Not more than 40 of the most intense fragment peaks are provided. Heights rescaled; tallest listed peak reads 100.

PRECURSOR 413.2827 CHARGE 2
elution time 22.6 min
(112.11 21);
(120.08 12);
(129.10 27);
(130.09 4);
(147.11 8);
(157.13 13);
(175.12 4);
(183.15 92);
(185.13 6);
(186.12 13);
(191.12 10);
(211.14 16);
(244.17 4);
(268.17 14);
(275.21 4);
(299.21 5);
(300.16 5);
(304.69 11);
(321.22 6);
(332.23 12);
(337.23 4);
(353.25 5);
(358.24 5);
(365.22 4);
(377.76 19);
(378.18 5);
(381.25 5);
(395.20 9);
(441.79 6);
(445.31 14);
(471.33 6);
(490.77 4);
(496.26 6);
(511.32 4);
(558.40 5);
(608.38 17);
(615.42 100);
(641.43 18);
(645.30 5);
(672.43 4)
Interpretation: no confident match

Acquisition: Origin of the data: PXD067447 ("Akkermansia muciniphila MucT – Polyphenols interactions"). The specimen is from Akkermansia muciniphila ATCC BAA-835. Conditions of this sample: strain: MucT (ATCC BAA-835); material: cells; medium: basal medium; treatment: vehicle control; time: 21 h. Protease: trypsin. The spectra come from Orbitrap Exploris 480, and fragmentation was by HCD.